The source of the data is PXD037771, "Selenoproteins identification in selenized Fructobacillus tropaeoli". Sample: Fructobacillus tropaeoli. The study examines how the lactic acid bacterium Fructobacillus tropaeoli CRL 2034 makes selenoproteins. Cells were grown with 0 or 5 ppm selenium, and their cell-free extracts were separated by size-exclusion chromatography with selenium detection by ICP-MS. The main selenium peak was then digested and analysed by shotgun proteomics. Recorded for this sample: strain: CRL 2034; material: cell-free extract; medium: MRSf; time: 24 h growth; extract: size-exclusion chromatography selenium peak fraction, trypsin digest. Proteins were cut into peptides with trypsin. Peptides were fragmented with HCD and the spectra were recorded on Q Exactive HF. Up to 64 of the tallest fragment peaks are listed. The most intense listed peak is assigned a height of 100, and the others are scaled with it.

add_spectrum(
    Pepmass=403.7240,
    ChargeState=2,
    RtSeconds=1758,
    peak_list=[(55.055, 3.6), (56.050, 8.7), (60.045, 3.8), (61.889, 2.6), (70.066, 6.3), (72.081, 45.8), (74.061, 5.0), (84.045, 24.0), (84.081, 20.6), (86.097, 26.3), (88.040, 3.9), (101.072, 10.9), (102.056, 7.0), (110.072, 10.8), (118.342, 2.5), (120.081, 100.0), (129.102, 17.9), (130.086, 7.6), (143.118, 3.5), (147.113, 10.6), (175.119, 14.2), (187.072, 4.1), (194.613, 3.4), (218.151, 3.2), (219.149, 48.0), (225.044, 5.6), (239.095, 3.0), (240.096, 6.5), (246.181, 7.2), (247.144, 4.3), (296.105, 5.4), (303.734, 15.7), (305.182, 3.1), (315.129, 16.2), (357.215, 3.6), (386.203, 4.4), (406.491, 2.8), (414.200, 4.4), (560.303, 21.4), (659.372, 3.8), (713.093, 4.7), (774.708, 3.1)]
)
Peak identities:
mz,ion
72.081,imm(V)
84.045,imm(Q-17)
84.081,imm(K-17)
88.040,imm(D)
101.072,imm(Q)
120.081,imm(F)
129.102,y1-18
130.086,y1-17
147.113,y1
187.072,internal-AD
219.149,a2
246.181,y2
247.144,b2
315.129,internal-ADQ
357.215,y3-17
414.200,internal-VADQ
560.303,y5
659.372,y6
Candidate: FVADQVK
Reliability: 90%
PTMs: none; Elemental formula: C37H59N9O11; Matched intensity: 70%; Protein: GatB/Yqey domain-containing protein (FTRO_0011120, A0A3F3HBC8); Position in protein: 137-143; Species: Fructobacillus tropaeoli; Observed mass: 805.433 Da; Order not fixed by the main ion series: A3-Q5